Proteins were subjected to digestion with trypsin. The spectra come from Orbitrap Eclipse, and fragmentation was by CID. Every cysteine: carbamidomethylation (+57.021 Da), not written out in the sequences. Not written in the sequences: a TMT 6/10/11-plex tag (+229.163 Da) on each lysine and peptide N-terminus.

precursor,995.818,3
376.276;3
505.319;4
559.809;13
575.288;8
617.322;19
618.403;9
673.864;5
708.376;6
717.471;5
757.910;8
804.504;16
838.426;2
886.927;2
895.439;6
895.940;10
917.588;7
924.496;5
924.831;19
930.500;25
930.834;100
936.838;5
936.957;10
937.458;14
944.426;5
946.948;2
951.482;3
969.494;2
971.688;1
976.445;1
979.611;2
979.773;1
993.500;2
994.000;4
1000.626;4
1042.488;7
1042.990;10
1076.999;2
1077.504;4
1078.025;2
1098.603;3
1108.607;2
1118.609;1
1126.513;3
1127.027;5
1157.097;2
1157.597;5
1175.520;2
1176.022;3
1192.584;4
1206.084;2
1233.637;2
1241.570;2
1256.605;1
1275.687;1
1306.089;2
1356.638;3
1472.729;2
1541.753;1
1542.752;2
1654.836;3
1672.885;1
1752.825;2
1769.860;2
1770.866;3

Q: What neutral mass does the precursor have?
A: 2984.432 Da, calculated as (m/z − 1.00728) × 3.

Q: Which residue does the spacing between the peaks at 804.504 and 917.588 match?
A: Gap of 113.084 observed, consistent with residue mass 113.084 for leucine or isoleucine (L/I).

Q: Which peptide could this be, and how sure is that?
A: ETDKADDIS[Phospho]VCDT[Phospho]ISVIEK
Reliability: 0.99

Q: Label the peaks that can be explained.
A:
376.276,y1 +K
505.319,y2 +E
618.403,y3 +I
717.471,y4 +V
804.504,y5 +S
917.588,y6 +I
1098.603,y7 +T[Phospho]
1472.729,y10 +VCD
1752.825,y12 +IS[Phospho]
1206.084,y16++
575.288,b3 +ETD
1118.609,b6 +KAD
559.809,b6++
1233.637,b7 +D
617.322,b7++
673.864,b8++ +I
944.426,b12++
1000.626,y7-H3PO4
1275.687,y9-H3PO4
1356.638,y9-NH3
1541.753,y11-H3PO4
1654.836,y12-H3PO4
1769.860,y13-H3PO4
1157.097,y16-H3PO4++
708.376,b9-H3PO4++
757.910,b10-H3PO4++
895.439,b12-H3PO4++
1042.488,b14-H3PO4++
1175.520,b16-H2O++
1176.022,b16-NH3++
1256.605,b18-H3PO4++
895.940,b12-H3PO4++ isotope
1042.990,b14-H3PO4++ isotope
1157.597,y16-H3PO4++ isotope
1542.752,y11-H3PO4 isotope
1770.866,y13-H3PO4 isotope